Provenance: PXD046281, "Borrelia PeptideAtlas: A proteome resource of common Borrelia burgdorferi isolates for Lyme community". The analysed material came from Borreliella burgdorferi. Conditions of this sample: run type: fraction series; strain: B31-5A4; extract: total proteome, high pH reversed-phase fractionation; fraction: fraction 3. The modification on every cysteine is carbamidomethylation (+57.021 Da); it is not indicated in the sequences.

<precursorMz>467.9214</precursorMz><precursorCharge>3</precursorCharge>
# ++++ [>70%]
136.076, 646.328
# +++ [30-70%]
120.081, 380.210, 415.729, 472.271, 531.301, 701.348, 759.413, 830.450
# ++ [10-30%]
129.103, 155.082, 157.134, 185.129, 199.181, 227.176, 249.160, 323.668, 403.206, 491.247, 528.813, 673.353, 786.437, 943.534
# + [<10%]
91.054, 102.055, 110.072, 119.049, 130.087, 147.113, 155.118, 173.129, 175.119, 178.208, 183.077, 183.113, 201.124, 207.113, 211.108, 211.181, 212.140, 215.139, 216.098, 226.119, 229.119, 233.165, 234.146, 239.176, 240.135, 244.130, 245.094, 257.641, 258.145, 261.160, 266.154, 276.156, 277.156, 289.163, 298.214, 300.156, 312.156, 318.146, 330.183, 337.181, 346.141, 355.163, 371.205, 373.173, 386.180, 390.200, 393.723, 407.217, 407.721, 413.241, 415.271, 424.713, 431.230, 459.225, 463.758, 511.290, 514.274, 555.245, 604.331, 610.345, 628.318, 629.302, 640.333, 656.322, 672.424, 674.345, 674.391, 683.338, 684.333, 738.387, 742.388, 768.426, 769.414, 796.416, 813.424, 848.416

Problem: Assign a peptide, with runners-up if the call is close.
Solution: [Glu->pyro-Glu]-EAYILAIDKNNR
Estimated probability: 99%

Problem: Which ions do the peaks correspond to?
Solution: 102.06 imm E, 136.08 imm Y, 155.08 a2, 157.13 int LA-CO, 175.12 y1, 183.08 b2, 185.13 int LA, 199.18 int IL-CO, 201.12 int ID-CO, 227.18 int IL, 229.12 int ID, 244.13 int DK, 249.16 int YI-CO, 257.64 y4-NH3^2+, 266.15 y4^2+, 277.16 int YI, 289.16 y2, 298.21 int ILA, 300.16 int AID, 318.15 a3, 323.67 y5^2+, 346.14 b3, 371.21 y6-H2O^2+, 380.21 y6^2+, 386.18 y3-NH3, 403.21 y3, 407.22 y7-NH3^2+, 413.24 int LAID, 415.73 y7^2+, 431.23 a4, 459.23 b4, 463.76 y8-NH3^2+, 472.27 y8^2+, 514.27 y4-NH3, 528.81 y9^2+, 531.30 y4, 610.35 y10^2+, 628.32 y5-H2O, 629.30 y5-NH3, 646.33 y5, 742.39 y6-NH3, 759.41 y6, 813.42 y7-NH3, 830.45 y7, 943.53 y8

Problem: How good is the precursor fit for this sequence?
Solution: The calculated value is m/z 467.9210, and the resulting error is +0.8 ppm.

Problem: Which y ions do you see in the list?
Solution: y1, y2, y3, y4, y5, y6, y7, y8, y9 and y10.

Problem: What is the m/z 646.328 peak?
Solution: The ion observed at m/z 646.328 is y5. It represents the last 5 residues (DKNNR), charge 1+.

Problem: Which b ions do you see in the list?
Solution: b2, b3 and b4.